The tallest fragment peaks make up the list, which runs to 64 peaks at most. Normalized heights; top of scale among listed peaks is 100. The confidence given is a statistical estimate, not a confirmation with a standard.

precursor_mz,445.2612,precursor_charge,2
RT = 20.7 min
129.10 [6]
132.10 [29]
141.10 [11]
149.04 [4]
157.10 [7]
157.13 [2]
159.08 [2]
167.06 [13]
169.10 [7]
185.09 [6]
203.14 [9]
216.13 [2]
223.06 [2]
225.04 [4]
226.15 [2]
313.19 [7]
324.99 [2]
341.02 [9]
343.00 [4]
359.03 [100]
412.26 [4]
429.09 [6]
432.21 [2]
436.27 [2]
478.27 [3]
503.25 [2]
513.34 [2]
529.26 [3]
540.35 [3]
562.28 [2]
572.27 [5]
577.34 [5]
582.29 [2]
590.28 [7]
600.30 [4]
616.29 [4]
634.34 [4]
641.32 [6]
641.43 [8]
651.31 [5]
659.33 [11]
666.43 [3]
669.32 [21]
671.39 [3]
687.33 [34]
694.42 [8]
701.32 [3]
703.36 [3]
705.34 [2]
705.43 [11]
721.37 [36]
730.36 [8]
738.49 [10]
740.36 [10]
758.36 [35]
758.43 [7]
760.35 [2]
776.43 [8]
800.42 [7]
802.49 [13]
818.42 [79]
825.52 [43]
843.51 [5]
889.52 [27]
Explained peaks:
m/z 132.10: y(1) +L
m/z 203.14: y(2) +A
m/z 478.27: y(4) +KM(ox)
m/z 577.34: y(5) +V
m/z 705.43: y(6) +K
m/z 185.09: b(2) +SP
m/z 313.19: b(3) +K
m/z 412.26: b(4) +V
m/z 540.35: b(5) +K
m/z 758.43: b(7) +M(ox)A
m/z 513.34: y(5)-CH4SO
m/z 641.43: y(6)-CH4SO
m/z 738.49: y(7)-CH4SO
m/z 157.10: a(2)
m/z 889.52: precursor
Interpretation: SPKVKM(ox)AL - probable
Formula: C39H72N10O11S; Intensity explained: 20%; Cleavages seen: 6 of 7; Species: Homo sapiens; Measured neutral mass: 888.508 Da; Residues whose order the peaks leave open: S1-P2
Likely co-fragmented peptide: APSKSESAL (2+, m/z 445.23): b(2) 169.10, b(6) 600.30, y(6) 634.34, b(7) 687.33, y(7) 721.37, b(8) 758.36, y(8) 818.42

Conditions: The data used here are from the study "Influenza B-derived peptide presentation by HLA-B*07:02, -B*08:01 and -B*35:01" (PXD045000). This one is from Homo sapiens. Experimental condition: strain: C1R.B*07:02; material: B-lymphoblastoid cells; genotype: transfected with HLA-B*07:02; treatment: uninfected; extract: HLA class I peptides immunopurified with W6/32 antibody; fraction: pool 5. Was there a digestion step? No, the peptides were measured without protease treatment. Acquired on Q Exactive.